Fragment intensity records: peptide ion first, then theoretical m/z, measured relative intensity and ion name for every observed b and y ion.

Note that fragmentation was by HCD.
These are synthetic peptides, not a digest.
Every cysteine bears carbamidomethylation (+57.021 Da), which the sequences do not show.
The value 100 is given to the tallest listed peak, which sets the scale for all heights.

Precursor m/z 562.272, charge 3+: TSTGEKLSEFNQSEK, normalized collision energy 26
147.113, 3 y1; 189.087, 24 b2; 276.155, 1 y2; 290.135, 1 b3; 303.148, 1 y5++; 359.193, 1 b7++; 363.187, 3 y3; 376.682, 4 y6++; 402.709, 1 b8++; 441.204, 1 y7++;
467.230, 1 b9++; 476.199, 1 b5; 484.720, 1 y8++; 491.246, 3 y4; 540.764, 1 b10++; 541.262, 1 y9++; 604.294, 1 b6; 605.289, 9 y5; 661.815, 1 b12++; 669.830, 3 y11++;
698.341, 28 y12++; 705.331, 3 b13++; 717.378, 1 b7; 748.865, 100 y13++; 752.357, 10 y6; 792.381, 23 y14++; 804.410, 1 b8; 881.400, 3 y7; 933.452, 2 b9; 968.432, 6 y8;
1080.521, 1 b10; 1081.516, 3 y9; 1209.611, 1 y10

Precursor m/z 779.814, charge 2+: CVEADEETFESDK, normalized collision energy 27
260.106, 48 b2; 349.172, 9 y3; 389.149, 41 b3; 460.186, 9 b4; 478.214, 15 y4; 625.283, 9 y5; 726.330, 22 y6; 855.373, 9 y7; 984.416, 16 y8; 1099.443, 42 y9;
1170.480, 54 y10; 1299.522, 100 y11

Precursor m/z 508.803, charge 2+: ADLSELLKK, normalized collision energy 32
147.113, 17 y1; 187.071, 33 b2; 275.208, 22 y2; 300.155, 10 b3; 359.229, 5 y6++; 387.187, 4 b4; 388.292, 11 y3; 415.771, 53 y7++; 473.284, 30 y8++; 501.376, 15 y4;
516.230, 4 b5; 629.314, 6 b6; 630.419, 23 y5; 717.451, 100 y6; 742.398, 2 b7; 830.535, 42 y7; 945.562, 16 y8

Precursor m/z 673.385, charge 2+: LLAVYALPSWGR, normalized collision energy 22
175.119, 5 y1; 227.175, 42 b2; 232.140, 7 y2; 298.213, 43 b3; 397.281, 30 b4; 418.220, 3 y3; 475.248, 5 y8++; 505.252, 2 y4; 524.782, 6 y9++; 560.344, 17 b5;
602.305, 100 y5; 616.843, 7 y11++; 631.381, 28 b6; 715.389, 42 y6; 744.465, 27 b7; 786.426, 45 y7; 949.489, 88 y8; 1048.557, 24 y9; 1114.630, 3 b10; 1119.595, 43 y10

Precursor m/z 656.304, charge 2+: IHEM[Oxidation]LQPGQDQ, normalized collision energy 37
147.076, 47 y1; 251.150, 60 b2; 262.103, 57 y2; 320.660, 1 b5++; 380.193, 62 b3; 384.689, 3 b6++; 390.162, 15 y3; 433.215, 1 b7++; 447.183, 6 y4; 461.726, 1 b8++;
527.228, 87 b4; 544.236, 100 y5; 640.312, 44 b5; 672.295, 1 y6; 768.371, 48 b6; 922.445, 4 b8; 1050.504, 1 b9; 1165.531, 1 b10

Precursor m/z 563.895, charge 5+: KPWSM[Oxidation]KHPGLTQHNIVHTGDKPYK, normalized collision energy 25
147.113, 11 y1; 226.155, 11 b2; 404.714, 38 y7++; 407.229, 9 y3; 456.231, 31 b7++; 470.249, 12 y12+++; 473.243, 11 y8++; 515.598, 13 b13+++; 522.777, 13 y9++; 533.269, 7 b9++;
553.612, 39 b14+++; 579.319, 17 y10++; 591.307, 8 b15+++; 603.320, 17 y16+++; 624.330, 14 b16+++; 635.671, 100 y17+++; 636.341, 92 y11++; 646.302, 13 b5; 670.016, 20 b17+++; 704.364, 27 b12++;
704.870, 32 y12++; 707.372, 9 y6; 774.397, 11 b6; 808.420, 19 y7

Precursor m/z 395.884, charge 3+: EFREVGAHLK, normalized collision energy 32
147.113, 87 y1; 199.132, 18 y3++; 234.650, 7 y4++; 260.197, 29 y2; 263.161, 21 y5++; 397.256, 29 y3; 433.219, 18 b3; 455.267, 10 y8++; 468.293, 18 y4; 520.270, 10 b9++;
525.314, 100 y5; 528.801, 25 y9++; 562.262, 17 b4; 624.383, 10 y6; 753.425, 20 y7; 789.389, 10 b7

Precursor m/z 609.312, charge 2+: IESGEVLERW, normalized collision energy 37
205.097, 3 y1; 243.134, 30 b2; 330.166, 2 b3; 361.198, 14 y2; 387.187, 1 b4; 490.241, 11 y3; 516.230, 1 b5; 603.325, 27 y4; 615.298, 2 b6; 702.393, 33 y5;
831.436, 7 y6; 888.457, 19 y7; 975.489, 100 y8; 1013.526, 1 b9; 1104.532, 30 y9

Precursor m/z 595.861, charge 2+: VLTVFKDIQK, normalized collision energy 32
147.113, 100 y1; 213.160, 92 b2; 275.171, 56 y2; 314.207, 37 b3; 388.255, 15 y3; 389.727, 10 y6++; 439.261, 25 y7++; 489.785, 89 y8++; 503.282, 25 y4; 546.327, 48 y9++;
631.377, 29 y5; 778.446, 73 y6; 877.514, 35 y7; 978.562, 86 y8

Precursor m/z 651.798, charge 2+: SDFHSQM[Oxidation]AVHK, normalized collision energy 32
147.113, 30 y1; 203.066, 8 b2; 284.172, 100 y2; 383.240, 10 y3; 454.277, 10 y4; 460.682, 5 b8++; 477.235, 65 y8++; 487.194, 37 b4; 550.769, 70 y9++; 574.226, 16 b5;
578.746, 24 b10++; 601.313, 8 y5; 608.282, 7 y10++; 702.284, 14 b6; 729.371, 11 y6; 816.403, 67 y7; 849.320, 8 b7; 920.357, 28 b8; 953.462, 19 y8; 1019.425, 45 b9;
1156.484, 6 b10

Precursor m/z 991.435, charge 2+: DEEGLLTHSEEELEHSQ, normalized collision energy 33
147.076, 12 y1; 234.108, 36 y2; 245.077, 64 b2; 371.167, 99 y3; 374.119, 25 b3; 431.141, 100 b4; 500.210, 20 y4; 544.225, 45 b5; 544.231, 45 y9++; 556.249, 2 b10++;
612.760, 17 y10++; 613.294, 20 y5; 620.770, 2 b11++; 657.309, 12 b6; 663.284, 13 y11++; 685.291, 7 b12++; 719.826, 9 y12++; 742.337, 11 y6; 758.357, 12 b7; 776.368, 4 y13++;
804.879, 11 y14++; 869.400, 8 y15++; 871.379, 10 y7; 874.884, 22 b15++; 895.416, 20 b8; 918.400, 13 b16++; 933.921, 5 y16++; 982.448, 44 b9; 1000.422, 11 y8; 1087.454, 36 y9;
1111.490, 9 b10; 1224.513, 29 y10; 1240.533, 11 b11; 1325.560, 23 y11; 1369.575, 17 b12; 1438.645, 7 y12; 1482.659, 5 b13; 1611.702, 3 b14

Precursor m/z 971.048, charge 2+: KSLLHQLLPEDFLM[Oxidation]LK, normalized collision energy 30
147.113, 7 y1; 260.197, 22 y2; 407.232, 26 y3; 442.302, 23 b4; 579.361, 49 b5; 637.859, 5 b11++; 667.385, 29 y5; 707.420, 24 b6; 711.393, 26 b12++; 750.400, 15 y12++;
767.935, 8 b13++; 782.412, 7 y6; 820.504, 39 b7; 841.453, 38 b14++; 863.484, 6 y14++; 897.995, 8 b15++; 933.588, 100 b8; 1008.507, 85 y8; 1121.591, 29 y9; 1234.675, 27 y10;
1274.710, 9 b11; 1362.734, 18 y11; 1421.779, 6 b12; 1499.793, 26 y12; 1534.863, 7 b13

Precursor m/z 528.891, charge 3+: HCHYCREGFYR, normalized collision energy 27
175.119, 9 y1; 298.097, 28 b2; 414.212, 1 y6++; 457.679, 3 b6++; 494.227, 6 y7++; 522.200, 2 b7++; 542.272, 3 y4; 550.711, 1 b8++; 575.759, 15 y8++; 624.245, 2 b9++;
644.288, 87 y9++; 705.777, 4 b10++; 724.303, 100 y10++